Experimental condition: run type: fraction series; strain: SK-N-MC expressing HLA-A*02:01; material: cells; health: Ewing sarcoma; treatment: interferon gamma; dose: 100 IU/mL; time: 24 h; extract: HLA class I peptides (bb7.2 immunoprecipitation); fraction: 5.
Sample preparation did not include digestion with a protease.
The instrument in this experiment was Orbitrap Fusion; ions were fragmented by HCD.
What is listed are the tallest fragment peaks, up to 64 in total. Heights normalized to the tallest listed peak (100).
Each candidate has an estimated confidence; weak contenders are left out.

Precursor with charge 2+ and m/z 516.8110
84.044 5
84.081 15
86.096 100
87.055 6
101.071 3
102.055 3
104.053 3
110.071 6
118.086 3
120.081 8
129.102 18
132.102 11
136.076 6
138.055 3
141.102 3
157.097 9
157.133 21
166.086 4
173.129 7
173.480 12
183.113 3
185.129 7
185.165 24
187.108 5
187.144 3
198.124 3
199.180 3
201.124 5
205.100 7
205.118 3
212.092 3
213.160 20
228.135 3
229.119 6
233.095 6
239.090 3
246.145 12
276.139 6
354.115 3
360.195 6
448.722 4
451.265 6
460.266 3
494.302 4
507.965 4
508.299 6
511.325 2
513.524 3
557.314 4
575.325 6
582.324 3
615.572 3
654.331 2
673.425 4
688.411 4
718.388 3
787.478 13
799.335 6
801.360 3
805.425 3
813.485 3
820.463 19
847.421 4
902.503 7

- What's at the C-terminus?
  Residue: leucine or isoleucine (L/I).

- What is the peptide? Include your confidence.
  IVM(+15.99)KSIVNL - 99%

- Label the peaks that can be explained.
  84.081 K-NH3 immonium, 86.096 L/I immonium, 87.055 N immonium, 104.053 M immonium, 132.102 y1+, 173.129 internal-SI-CO, 183.113 internal-SI-H2O, 185.165 a2+, 201.124 internal-SI, 213.160 b2+, 228.135 y2-H2O+, 229.119 y2-NH3+, 246.145 y2+, 276.139 internal-M(+15.99)K, 360.195 b3+, 451.265 b8++, 460.266 y8++, 508.299 parent-NH3++, 511.325 b5-CH4SO+, 557.314 b5-H2O+, 575.325 b5+, 673.425 y6+, 688.411 b6+, 787.478 b7+, 820.463 y7+, 902.503 y8-NH3+

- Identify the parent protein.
  Protein strawberry notch homolog 1 (SBNO1, A3KN83), residues 1048 to 1056.